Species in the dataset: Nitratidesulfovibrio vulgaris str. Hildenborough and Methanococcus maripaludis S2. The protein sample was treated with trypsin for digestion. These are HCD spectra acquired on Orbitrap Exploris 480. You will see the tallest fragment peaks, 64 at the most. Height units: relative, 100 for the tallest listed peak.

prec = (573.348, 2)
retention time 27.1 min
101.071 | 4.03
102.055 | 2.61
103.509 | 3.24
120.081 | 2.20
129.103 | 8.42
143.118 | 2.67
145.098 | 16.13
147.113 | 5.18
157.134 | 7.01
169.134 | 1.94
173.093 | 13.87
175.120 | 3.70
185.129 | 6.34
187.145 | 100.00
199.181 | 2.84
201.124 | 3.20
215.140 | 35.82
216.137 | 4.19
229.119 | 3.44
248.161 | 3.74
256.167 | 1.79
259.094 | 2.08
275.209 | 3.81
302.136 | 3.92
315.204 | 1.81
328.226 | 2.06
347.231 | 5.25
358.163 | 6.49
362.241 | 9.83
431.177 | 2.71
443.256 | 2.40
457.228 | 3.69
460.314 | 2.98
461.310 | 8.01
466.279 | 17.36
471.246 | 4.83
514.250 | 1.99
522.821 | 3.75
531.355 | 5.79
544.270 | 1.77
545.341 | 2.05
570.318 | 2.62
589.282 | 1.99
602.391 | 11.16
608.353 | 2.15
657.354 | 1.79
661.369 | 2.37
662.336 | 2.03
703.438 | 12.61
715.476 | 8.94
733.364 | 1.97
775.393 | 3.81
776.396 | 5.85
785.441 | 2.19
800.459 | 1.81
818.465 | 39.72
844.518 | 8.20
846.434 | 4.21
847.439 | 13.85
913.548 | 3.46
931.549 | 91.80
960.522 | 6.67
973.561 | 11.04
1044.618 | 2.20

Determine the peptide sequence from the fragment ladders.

The 2+ precursor at m/z 573.348 corresponds to a neutral mass of 1144.681 Da.

Starting from water plus a proton (19.018), the y series reads from the C-terminus:
y1 147.113: +128.095 = K
y2 275.209: +128.096 = K
y3 362.241: +87.032 = S
y4 461.310: +99.069 = V
y6 703.438: +242.128 = a gap, perhaps E + L/I, or K + N
y7 818.465: +115.027 = D
y8 931.549: +113.084 = L/I
MH+ - last y ion: 214.14 = a gap, perhaps L/I + T

We read the b series from the N-terminus, starting from a proton (1.007):
b2 215.140: +214.133 = a gap, perhaps L/I + T
b3 328.226: +113.086 = L/I
b4 443.256: +115.030 = D

From these steps alone: <214.133>LD<242.128>VSKK. L = Leu or Ile.

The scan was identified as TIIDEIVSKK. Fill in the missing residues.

214.133 Da is TI, whose residues add up to 214.132.
242.128 Da is EI, whose residues add up to 242.127.
The peptide's calculated mass is 1144.670 Da.

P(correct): 99%
Annotation: imm(E) at 102.055; y(1)-H2O at 129.103; y(1) at 147.113; a(2) at 187.145; internal-ID-CO at 201.124; b(2) at 215.140; internal-SK at 216.137; internal-ID at 229.119; y(2) at 275.209; internal-VSK at 315.204; b(3) at 328.226; internal-IDE at 358.163; y(3) at 362.241; b(4) at 443.256; internal-DEIV at 457.228; y(4) at 461.310; y(8)^2+ at 466.279; internal-IIDE at 471.246; y(9)^2+ at 522.821; y(6) at 703.438; y(7)-H2O at 800.459; y(7) at 818.465; y(8) at 931.549
Probably mixed in: TAEELAAIVTK/2 at m/z 573.33, with b(2) at 173.093; y(2) at 248.161; b(3) at 302.136; y(3) at 347.231; b(4) at 431.177; y(4) at 460.314; y(5) at 531.355; y(6) at 602.391; y(7) at 715.476; y(8) at 844.518; y(9) at 973.561